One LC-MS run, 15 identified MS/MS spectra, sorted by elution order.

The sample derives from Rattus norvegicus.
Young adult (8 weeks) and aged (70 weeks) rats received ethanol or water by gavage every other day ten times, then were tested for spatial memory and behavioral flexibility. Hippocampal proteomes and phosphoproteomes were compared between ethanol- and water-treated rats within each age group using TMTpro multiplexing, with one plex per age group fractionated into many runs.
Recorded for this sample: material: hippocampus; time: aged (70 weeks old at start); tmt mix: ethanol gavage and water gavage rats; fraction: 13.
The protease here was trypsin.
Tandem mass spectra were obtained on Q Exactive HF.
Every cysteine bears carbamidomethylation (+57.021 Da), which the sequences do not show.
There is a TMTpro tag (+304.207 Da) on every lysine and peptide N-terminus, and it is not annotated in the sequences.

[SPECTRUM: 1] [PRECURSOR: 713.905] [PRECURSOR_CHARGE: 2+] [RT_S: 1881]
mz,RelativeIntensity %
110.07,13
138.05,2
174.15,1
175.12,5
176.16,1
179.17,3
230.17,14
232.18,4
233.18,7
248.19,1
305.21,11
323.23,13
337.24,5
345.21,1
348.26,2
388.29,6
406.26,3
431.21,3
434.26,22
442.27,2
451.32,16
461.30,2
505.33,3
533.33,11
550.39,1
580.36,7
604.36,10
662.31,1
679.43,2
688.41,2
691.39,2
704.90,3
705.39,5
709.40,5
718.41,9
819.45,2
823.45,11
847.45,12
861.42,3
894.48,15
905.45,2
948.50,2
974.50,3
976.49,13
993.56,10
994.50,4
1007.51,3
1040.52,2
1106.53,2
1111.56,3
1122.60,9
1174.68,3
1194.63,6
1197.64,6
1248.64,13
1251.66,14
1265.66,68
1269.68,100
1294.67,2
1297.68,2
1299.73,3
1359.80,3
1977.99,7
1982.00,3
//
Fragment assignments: y1 +K at 451.32, y2 +E at 580.36, y3 +E at 709.40, y4 +N at 823.45, y5 +A at 894.48, y6 +V at 993.56, b1 +E at 434.26, b2 +V at 533.33, b3 +A at 604.36, b4 +N at 718.41, b5 +E at 847.45, b6 +E at 976.49, y3-H2O at 691.39, a1 at 406.26, a2 at 505.33, a5 at 819.45, a6 at 948.50, prec-H2O 2+ at 704.90, prec-NH3 2+ at 705.39, cleaved tag at 305.21
Peptide candidates: {"EVANEEK": "confident"}
Calculated mass: 1425.7961 Da
Matched intensity: 33%
Bonds covered: 6 of 6

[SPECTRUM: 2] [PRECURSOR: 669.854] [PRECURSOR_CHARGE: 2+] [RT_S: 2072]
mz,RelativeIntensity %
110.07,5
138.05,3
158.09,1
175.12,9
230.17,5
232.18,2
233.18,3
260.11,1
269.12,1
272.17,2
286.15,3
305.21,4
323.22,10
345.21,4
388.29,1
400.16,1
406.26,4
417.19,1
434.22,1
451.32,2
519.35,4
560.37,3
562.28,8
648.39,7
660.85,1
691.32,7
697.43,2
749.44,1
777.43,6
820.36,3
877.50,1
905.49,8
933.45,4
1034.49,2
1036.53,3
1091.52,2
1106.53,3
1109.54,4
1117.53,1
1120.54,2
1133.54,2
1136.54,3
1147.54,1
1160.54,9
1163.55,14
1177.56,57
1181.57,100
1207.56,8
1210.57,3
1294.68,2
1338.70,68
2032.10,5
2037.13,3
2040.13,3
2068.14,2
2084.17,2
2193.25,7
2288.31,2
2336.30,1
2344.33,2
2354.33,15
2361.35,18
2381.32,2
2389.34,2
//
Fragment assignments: y1 +R at 175.12, y3 +MQ at 434.22, y4 +Q at 562.28, y5 +E at 691.32, y6 +E at 820.36, y7 +I at 933.45, b1 +T at 406.26, b2 +I at 519.35, b3 +E at 648.39, b4 +E at 777.43, b5 +Q at 905.49, b6 +M at 1036.53, y1-NH3 at 158.09, y2-NH3 at 286.15, y3-NH3 at 417.19, a4 at 749.44, a5 at 877.50, prec-H2O 2+ at 660.85, prec at 1338.70, cleaved tag at 305.21
Peptide candidates: {"TIEEQMQR": "confident"}
Calculated mass: 1337.6934 Da
Matched intensity: 31%
Bonds covered: 7 of 7

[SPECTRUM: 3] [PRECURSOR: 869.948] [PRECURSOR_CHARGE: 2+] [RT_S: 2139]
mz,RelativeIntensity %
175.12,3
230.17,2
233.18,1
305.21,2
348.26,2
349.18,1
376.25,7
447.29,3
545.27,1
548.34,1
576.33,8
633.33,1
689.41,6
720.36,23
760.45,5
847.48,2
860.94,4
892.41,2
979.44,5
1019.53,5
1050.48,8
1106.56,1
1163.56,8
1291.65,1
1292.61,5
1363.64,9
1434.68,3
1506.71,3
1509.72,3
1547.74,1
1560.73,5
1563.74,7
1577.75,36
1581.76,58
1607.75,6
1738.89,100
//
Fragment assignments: y1 +R at 175.12, y3 +SS at 349.18, y6 +ANV at 633.33, y7 +S at 720.36, y9 +GD at 892.41, y10 +S at 979.44, y11 +A at 1050.48, y12 +I at 1163.56, y13 +E at 1292.61, y14 +A at 1363.64, b1 +A at 376.25, b2 +A at 447.29, b3 +E at 576.33, b4 +I at 689.41, b5 +A at 760.45, b6 +S at 847.48, b8 +GD at 1019.53, b9 +S at 1106.56, b11 +AN at 1291.65, y5-NH3 at 545.27, b14-NH3 at 1547.74, a1 at 348.26, a3 at 548.34, prec-H2O 2+ at 860.94, prec at 1738.89, cleaved tag at 305.21
Peptide candidates: {"AAEIASGDSANVSSR": "confident"}
Calculated mass: 1737.8818 Da
Matched intensity: 64%
Bonds covered: 11 of 14

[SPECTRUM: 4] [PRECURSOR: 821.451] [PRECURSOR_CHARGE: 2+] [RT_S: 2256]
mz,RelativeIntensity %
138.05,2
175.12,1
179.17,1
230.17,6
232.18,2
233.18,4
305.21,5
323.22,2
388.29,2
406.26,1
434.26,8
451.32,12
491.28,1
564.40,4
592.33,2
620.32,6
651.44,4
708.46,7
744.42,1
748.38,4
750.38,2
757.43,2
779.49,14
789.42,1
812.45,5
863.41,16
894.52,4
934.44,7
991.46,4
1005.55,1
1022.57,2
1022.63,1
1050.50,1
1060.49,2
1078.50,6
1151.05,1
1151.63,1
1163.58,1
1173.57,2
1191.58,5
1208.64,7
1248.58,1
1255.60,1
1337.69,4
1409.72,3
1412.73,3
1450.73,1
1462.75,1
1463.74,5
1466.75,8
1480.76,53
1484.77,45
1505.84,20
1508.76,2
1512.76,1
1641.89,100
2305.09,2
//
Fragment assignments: y1 +K at 451.32, y2 +L at 564.40, y3 +S at 651.44, y4 +G at 708.46, y5 +A at 779.49, y6 +D at 894.52, y7 +Q at 1022.57, y9 +GE at 1208.64, b1 +E at 434.26, b2 +G at 491.28, b3 +E at 620.32, b4 +Q at 748.38, b5 +D at 863.41, b6 +A at 934.44, b7 +G at 991.46, b8 +S at 1078.50, b9 +L at 1191.58, y7-NH3 at 1005.55, b8-H2O at 1060.49, b9-H2O at 1173.57, a1 at 406.26, a3 at 592.33, a8 at 1050.50, a9 at 1163.58, prec-H2O 2+ at 812.45, prec at 1641.89, cleaved tag at 305.21
Peptide candidates: {"EGEQDAGSLK": "confident"}
Calculated mass: 1640.8867 Da
Matched intensity: 56%
Bonds covered: 9 of 9

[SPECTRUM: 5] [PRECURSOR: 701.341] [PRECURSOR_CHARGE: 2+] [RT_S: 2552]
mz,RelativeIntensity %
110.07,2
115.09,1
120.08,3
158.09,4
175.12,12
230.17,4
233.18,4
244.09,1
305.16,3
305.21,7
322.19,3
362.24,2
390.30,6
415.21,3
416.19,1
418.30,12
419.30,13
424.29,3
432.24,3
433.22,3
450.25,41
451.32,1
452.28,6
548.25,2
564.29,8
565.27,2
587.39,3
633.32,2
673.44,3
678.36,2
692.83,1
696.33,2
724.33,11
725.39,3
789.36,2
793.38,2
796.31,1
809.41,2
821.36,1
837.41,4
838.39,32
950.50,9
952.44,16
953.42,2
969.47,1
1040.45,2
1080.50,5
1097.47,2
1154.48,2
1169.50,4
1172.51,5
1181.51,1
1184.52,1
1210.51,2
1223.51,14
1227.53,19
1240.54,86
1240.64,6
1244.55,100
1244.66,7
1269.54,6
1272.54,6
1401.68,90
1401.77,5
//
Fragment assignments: y1 +R at 175.12, y2 +F at 322.19, y3 +Q at 450.25, y4 +D at 565.27, y5 +I at 678.36, y6 +C at 838.39, y7 +D at 953.42, y8 +S at 1040.45, b1 +G at 362.24, b3 +SD at 564.29, b4 +C at 724.33, b5 +I at 837.41, b6 +D at 952.44, b7 +Q at 1080.50, y1-NH3 at 158.09, y2-NH3 at 305.16, y3-H2O at 432.24, y3-NH3 at 433.22, y4-NH3 at 548.25, y6-NH3 at 821.36, a4 at 696.33, a5 at 809.41, prec-NH3 2+ at 692.83, prec at 1401.68, immonium F at 120.08, cleaved tag at 305.21
Peptide candidates: {"GSDCIDQFR": "confident"}
Calculated mass: 1400.6679 Da
Matched intensity: 43%
Bonds covered: 8 of 8

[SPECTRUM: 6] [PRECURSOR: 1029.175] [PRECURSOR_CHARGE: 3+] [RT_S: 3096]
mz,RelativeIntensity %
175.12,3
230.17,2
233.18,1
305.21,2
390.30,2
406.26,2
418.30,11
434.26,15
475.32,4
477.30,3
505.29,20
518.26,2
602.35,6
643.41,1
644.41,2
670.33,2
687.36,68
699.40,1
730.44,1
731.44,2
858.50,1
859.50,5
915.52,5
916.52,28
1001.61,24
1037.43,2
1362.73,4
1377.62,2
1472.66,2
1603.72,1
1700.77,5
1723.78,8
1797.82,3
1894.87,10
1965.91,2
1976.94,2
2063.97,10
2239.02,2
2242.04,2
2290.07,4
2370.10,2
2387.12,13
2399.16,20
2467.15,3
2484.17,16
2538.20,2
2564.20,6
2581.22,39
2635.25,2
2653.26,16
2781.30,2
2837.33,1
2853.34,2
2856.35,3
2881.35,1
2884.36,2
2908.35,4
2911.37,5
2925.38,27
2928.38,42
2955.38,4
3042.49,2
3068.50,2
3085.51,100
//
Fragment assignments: y1 +R at 175.12, y6 at 687.36, y14 at 1472.66, y17 +PPG at 1723.78, y19 +PR at 1976.94, y20 +S at 2063.97, y22 +PE at 2290.07, y23 +P at 2387.12, y24 +P at 2484.17, y25 +P at 2581.22, b1 +E at 434.26, b2 +A at 505.29, b3 +P at 602.35, b4 +P at 699.40, b10 at 1362.73, b21 at 2399.16, y6-NH3 at 670.33, y23-NH3 at 2370.10, y24-NH3 at 2467.15, y25-NH3 at 2564.20, y26-NH3 at 2635.25, a1 at 406.26, a2 at 477.30, prec at 3085.51, PPPPE internal at 518.26, cleaved tag at 305.21
Peptide candidates: {"EAPPPPESPRPPGPPATSGCDPAGTWR": "fairly confident"}
Calculated mass: 3084.5048 Da
Matched intensity: 60%
Bonds covered: 11 of 26

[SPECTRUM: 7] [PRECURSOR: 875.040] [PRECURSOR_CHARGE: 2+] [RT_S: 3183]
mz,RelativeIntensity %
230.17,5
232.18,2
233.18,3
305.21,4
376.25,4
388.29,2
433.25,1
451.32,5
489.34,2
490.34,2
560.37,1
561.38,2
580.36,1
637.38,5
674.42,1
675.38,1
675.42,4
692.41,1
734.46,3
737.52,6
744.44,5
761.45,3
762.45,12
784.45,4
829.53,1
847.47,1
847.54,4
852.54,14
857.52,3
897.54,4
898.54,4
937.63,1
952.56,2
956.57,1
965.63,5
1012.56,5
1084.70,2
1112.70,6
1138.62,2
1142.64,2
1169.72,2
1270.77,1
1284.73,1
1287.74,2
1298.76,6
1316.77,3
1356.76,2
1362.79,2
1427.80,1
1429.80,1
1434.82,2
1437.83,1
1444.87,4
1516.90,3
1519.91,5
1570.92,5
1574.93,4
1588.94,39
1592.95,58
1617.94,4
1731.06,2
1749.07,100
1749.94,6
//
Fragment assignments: y1 +K at 451.32, y2 +E at 580.36, y3 +G at 637.38, y4 +F at 784.45, y5 +L at 897.54, y6 +D at 1012.56, b1 +K at 737.52, b2 +D at 852.54, b3 +L at 965.63, b4 +F at 1112.70, b5 +G at 1169.72, b6 +E at 1298.76, a3 at 937.63, a4 at 1084.70, a6 at 1270.77, prec at 1749.07, cleaved tag at 305.21, y5 isotope at 898.54
Peptide candidates: {"KDLFGEK": "confident"}
Calculated mass: 1748.0654 Da
Matched intensity: 45%
Bonds covered: 6 of 6

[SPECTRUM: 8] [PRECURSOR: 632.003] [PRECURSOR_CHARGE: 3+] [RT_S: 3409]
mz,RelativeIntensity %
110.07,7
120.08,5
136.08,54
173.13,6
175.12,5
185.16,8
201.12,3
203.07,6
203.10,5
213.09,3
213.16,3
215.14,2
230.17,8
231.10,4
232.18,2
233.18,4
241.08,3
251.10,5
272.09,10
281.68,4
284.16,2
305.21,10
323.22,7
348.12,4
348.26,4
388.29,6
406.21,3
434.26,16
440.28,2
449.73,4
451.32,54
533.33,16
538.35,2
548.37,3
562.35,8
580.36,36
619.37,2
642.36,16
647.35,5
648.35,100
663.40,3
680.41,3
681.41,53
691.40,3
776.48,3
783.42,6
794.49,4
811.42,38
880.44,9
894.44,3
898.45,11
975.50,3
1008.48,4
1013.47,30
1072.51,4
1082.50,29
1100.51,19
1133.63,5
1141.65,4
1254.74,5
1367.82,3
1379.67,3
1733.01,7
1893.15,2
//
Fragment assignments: y1 +K at 451.32, y2 +E at 580.36, y3 +T at 681.41, y4 +L at 794.49, b1 +E at 434.26, b2 +V at 533.33, b3 +D at 648.35, b4 +Y at 811.42, b5 +S at 898.45, b6 +D at 1013.47, b7 +S at 1100.51, y2-H2O at 562.35, y2-H2O 2+ at 281.68, y3-H2O at 663.40, y4-H2O at 776.48, b5-H2O at 880.44, b7-H2O at 1082.50, a4 at 783.42, a7 at 1072.51, SL-CO internal at 173.13, SL internal at 201.12, SD internal at 203.07, TE-CO internal at 203.10, TE-H2O internal at 213.09, LT internal at 215.14, TE internal at 231.10, YS internal at 251.10, immonium Y at 136.08, cleaved tag at 305.21
Peptide candidates: {"EVDYSDSLTEK": "confident"}
Calculated mass: 1892.9864 Da
Matched intensity: 77%
Bonds covered: 10 of 10

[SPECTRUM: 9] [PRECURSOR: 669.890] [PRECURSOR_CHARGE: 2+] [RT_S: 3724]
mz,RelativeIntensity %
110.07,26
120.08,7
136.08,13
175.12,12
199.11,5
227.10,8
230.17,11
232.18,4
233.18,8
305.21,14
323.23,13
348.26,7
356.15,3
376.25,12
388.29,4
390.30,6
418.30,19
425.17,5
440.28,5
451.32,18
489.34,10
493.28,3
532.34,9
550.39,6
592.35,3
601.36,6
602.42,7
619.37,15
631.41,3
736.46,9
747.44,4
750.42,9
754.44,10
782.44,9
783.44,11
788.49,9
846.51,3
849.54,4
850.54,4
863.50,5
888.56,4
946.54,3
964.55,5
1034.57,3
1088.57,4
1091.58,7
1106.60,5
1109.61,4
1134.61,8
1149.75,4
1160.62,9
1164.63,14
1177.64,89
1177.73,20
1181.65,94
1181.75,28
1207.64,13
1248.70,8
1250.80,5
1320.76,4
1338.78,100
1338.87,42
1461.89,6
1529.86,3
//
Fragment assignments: y1 +R at 175.12, y7 at 747.44, y8 +V at 846.51, b2 +GM at 493.28, b3 +V at 592.35, b5 +TG at 750.42, b6 +L at 863.50, b7 +T at 964.55, b7-H2O at 946.54, prec at 1338.78, cleaved tag at 305.21
Peptide candidates: {"GMVTGLTLSR": "fairly confident"}
Calculated mass: 1337.7662 Da
Matched intensity: 20%
Bonds covered: 6 of 9

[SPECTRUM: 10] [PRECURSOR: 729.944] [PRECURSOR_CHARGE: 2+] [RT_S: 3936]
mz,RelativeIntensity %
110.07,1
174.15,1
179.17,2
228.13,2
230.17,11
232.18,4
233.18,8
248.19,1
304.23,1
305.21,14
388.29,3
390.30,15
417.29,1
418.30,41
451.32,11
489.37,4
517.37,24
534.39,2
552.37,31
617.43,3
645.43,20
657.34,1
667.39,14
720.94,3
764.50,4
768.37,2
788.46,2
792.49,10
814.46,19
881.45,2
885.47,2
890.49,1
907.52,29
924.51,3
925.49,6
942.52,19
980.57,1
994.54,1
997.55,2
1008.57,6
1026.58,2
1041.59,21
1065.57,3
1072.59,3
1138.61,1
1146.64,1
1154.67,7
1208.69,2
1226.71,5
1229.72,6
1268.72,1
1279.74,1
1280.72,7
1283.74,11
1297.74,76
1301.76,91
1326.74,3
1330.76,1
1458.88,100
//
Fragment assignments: y1 +K at 451.32, y2 +T at 552.37, y3 +D at 667.39, y4 +F at 814.46, y5 +Q at 942.52, y6 +V at 1041.59, b1 +L at 418.30, b2 +V at 517.37, b3 +Q at 645.43, b4 +F at 792.49, b5 +D at 907.52, b6 +T at 1008.57, y5-H2O at 924.51, y5-NH3 at 925.49, b5-NH3 at 890.49, a1 at 390.30, a2 at 489.37, a3 at 617.43, a4 at 764.50, a6 at 980.57, prec-H2O 2+ at 720.94, prec at 1458.88, VQ internal at 228.13, cleaved tag at 305.21
Peptide candidates: {"LVQFDTK": "confident"}
Calculated mass: 1457.8739 Da
Matched intensity: 60%
Bonds covered: 6 of 6

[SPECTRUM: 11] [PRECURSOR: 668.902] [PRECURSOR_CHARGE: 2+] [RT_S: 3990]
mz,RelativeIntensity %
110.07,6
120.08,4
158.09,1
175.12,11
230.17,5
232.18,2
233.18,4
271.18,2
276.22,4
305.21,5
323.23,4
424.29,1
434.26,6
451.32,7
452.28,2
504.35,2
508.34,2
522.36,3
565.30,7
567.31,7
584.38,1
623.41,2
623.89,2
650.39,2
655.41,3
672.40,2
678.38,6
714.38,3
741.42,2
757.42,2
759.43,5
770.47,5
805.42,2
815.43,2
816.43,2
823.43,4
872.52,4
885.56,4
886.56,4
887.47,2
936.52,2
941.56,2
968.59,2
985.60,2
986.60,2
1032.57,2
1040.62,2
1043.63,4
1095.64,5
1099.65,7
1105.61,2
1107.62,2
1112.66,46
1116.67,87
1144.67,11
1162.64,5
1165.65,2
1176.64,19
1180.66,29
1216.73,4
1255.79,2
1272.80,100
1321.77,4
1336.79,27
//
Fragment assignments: y1 +R at 175.12, y8 at 885.56, b5 at 823.43, b6 +I at 936.52, y1-NH3 at 158.09, y2-NH3 at 271.18, y5-NH3 at 584.38, b4-CH4SO at 672.40, b5-CH4SO at 759.43, b5-H2O at 805.42, b6-CH4SO at 872.52, b7-CH4SO at 985.60, b7-NH3 at 1032.57, b8-H2O at 1144.67, prec at 1336.79, cleaved tag at 305.21, y8 isotope at 886.56, b7-CH4SO isotope at 986.60
Peptide candidates: {"M[Oxidation]GINSILLR": "fairly confident"}
Calculated mass: 1335.7869 Da
Matched intensity: 18%
Bonds covered: 4 of 8

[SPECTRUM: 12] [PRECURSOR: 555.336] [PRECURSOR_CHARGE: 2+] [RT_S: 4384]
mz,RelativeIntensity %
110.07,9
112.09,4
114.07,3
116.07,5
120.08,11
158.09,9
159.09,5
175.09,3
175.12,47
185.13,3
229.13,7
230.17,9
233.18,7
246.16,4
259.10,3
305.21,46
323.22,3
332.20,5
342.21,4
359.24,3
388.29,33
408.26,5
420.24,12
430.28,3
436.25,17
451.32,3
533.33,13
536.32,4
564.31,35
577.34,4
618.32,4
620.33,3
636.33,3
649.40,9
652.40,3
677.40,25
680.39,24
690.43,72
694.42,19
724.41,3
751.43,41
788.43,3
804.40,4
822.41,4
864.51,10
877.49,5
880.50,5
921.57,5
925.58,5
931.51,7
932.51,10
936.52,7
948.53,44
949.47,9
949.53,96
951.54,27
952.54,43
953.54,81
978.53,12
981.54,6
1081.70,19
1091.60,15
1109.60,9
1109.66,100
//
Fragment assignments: y1 +R at 175.12, y2 +A at 246.16, y3 +L at 359.24, y4 +A at 430.28, y5 +F at 577.34, y6 +L at 690.43, b1 +D at 420.24, b2 +L at 533.33, b3 +F at 680.39, b4 +A at 751.43, b5 +L at 864.51, y1-NH3 at 158.09, y2-NH3 at 229.13, y3-NH3 at 342.21, a3 at 652.40, prec at 1109.66, LFA internal at 332.20, immonium R-NH3 at 112.09, immonium F at 120.08, cleaved tag at 305.21
Peptide candidates: {"DLFALAR": "confident"}
Calculated mass: 1108.6565 Da
Matched intensity: 40%
Bonds covered: 6 of 6

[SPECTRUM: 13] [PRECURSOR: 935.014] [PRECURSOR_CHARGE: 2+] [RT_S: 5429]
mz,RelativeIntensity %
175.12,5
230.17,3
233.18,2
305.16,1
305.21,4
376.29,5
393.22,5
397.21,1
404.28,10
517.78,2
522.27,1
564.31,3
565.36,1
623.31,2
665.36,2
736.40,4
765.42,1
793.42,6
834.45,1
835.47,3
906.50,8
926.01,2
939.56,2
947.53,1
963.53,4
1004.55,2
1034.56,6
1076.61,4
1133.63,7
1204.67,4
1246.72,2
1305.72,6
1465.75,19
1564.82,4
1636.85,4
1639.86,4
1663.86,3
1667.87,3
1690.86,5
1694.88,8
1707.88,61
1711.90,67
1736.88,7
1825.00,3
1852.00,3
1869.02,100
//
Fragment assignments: y1 +R at 175.12, y3 +AF at 393.22, y4 +E at 522.27, y5 +T at 623.31, y6 +L at 736.40, y7 +V at 835.47, y8 +Q at 963.53, y9 +L at 1076.61, y10 +Q at 1204.67, y11 +T at 1305.72, y12 +C at 1465.75, b1 +V at 404.28, b2 +C at 564.31, b3 +T at 665.36, b4 +Q at 793.42, b5 +L at 906.50, b6 +Q at 1034.56, b7 +V at 1133.63, b8 +L at 1246.72, y2-NH3 at 305.16, a1 at 376.29, a4 at 765.42, prec-H2O 2+ at 926.01, prec at 1869.02, cleaved tag at 305.21
Peptide candidates: {"VCTQLQVLTEAFR": "confident"}
Calculated mass: 1868.0151 Da
Matched intensity: 53%
Bonds covered: 11 of 12

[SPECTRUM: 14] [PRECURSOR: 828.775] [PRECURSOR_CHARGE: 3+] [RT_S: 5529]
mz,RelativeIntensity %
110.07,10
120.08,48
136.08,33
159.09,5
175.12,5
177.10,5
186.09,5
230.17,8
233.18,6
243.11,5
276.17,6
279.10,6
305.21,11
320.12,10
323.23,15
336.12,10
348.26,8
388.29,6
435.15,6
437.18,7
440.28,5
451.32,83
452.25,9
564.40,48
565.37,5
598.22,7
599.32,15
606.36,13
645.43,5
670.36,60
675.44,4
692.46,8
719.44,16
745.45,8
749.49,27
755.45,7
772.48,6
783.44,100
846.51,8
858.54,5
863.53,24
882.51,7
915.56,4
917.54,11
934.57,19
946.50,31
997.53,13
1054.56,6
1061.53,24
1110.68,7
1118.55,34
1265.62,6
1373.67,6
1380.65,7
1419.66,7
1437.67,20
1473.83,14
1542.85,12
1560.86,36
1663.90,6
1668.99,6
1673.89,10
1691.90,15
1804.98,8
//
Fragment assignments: y1 +K at 451.32, y2 +I at 564.40, y3 +Q at 692.46, y4 +G at 749.49, y5 +N at 863.53, y6 +A at 934.57, b1 +M[Oxidation] at 452.25, b2 +F at 599.32, b3 +A at 670.36, b4 +I at 783.44, b5 +Y at 946.50, b6 +D at 1061.53, b7 +G at 1118.55, b8 +F at 1265.62, b9 +D at 1380.65, b10 +G at 1437.67, y3-NH3 at 675.44, y5-NH3 at 846.51, y6-NH3 at 917.54, b3-CH4SO at 606.36, b4-CH4SO at 719.44, b5-CH4SO at 882.51, b6-CH4SO at 997.53, b7-CH4SO at 1054.56, b10-CH4SO at 1373.67, b10-H2O at 1419.66, a4 at 755.45, AN internal at 186.09, ANG internal at 243.11, YD internal at 279.10, DGF internal at 320.12, YDG internal at 336.12, DGFD internal at 435.15, immonium F at 120.08, immonium Y at 136.08, cleaved tag at 305.21
Peptide candidates: {"M[Oxidation]FAIYDGFDGLANGQIK": "confident"}
Calculated mass: 2483.3016 Da
Matched intensity: 76%
Bonds covered: 16 of 16

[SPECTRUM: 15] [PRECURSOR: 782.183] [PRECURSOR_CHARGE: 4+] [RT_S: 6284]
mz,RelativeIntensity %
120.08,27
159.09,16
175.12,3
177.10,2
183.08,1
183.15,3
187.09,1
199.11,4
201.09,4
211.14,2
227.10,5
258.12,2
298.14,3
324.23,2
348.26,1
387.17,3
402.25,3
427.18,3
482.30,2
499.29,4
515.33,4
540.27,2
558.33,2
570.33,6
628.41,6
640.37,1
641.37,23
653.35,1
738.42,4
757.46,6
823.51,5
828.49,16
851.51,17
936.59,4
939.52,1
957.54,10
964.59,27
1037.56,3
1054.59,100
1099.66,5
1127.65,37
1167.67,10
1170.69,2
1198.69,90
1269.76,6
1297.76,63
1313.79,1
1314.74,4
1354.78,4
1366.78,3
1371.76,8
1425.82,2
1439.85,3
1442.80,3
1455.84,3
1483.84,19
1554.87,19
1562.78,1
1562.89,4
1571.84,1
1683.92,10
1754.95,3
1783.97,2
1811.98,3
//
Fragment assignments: y1 +R at 175.12, y3 +NL at 402.25, y4 +L at 515.33, y5 +L at 628.41, y6 +E at 757.46, y7 +A at 828.49, y8 +E at 957.54, y9 +P at 1054.59, y10 +L at 1167.67, y11 +F at 1314.74, y12 +G at 1371.76, y13 +A at 1442.80, y14 +E at 1571.84, b2 +GH at 499.29, b3 +A at 570.33, b4 +A at 641.37, b5 +P at 738.42, b6 +I at 851.51, b7 +L at 964.59, b8 +Y at 1127.65, b9 +A at 1198.69, b10 +V at 1297.76, b11 +W at 1483.84, b12 +A at 1554.87, b13 +E at 1683.92, b14 +A at 1754.95, b15 +G at 1811.98, y8-H2O at 939.52, y9-NH3 at 1037.56, a6 at 823.51, a7 at 936.59, a8 at 1099.66, a9 at 1170.69, a10 at 1269.76, a11 at 1455.84, AE-H2O internal at 183.08, PI-CO internal at 183.15, PE-CO internal at 199.11, AE internal at 201.09, PI internal at 211.14, PE internal at 227.10, WA internal at 258.12, PEA internal at 298.14, PIL internal at 324.23, WAE internal at 387.17, PEAE internal at 427.18, PEAEL internal at 540.27, PILYA internal at 558.33, PEAELL internal at 653.35, immonium F at 120.08, immonium W at 159.09
Peptide candidates: {"GHAAPILYAVWAEAGFLPEAELLNLR": "confident"}
Calculated mass: 3124.7034 Da
Matched intensity: 95%
Bonds covered: 23 of 25